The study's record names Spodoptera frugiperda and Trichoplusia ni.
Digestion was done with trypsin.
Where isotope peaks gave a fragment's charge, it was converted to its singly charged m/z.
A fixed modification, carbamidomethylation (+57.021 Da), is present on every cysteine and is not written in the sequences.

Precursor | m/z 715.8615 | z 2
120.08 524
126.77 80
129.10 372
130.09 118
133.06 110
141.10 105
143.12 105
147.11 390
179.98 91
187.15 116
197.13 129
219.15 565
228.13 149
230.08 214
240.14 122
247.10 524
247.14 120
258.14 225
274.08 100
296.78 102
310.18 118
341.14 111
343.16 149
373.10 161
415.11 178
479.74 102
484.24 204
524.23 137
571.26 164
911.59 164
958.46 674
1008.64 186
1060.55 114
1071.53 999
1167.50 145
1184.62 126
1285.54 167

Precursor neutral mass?
1429.708 Da, i.e. (m/z − 1.00728) × 2.

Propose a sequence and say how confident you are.
KEPEPTFEILNN
Match confidence: 0.99

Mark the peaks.
120.08  Imm-F
133.06  y1
228.13  internal LN
230.08  y2-NH3
240.14  b2-H2O
247.10  y2
258.14  b2
343.16  y3-NH3
479.74  b8²⁺
484.24  b4
958.46  b8
1071.53  b9
1184.62  b10

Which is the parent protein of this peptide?
26S proteasome non-ATPase regulatory subunit 1 (LOC118267453, A0A2H1W0Q6, Spodoptera frugiperda), residues 918 to 929.

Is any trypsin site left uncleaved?
It contains 1, located after K1.

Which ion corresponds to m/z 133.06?
At m/z 133.06: y1, corresponding to the last residue (N), charge 1+.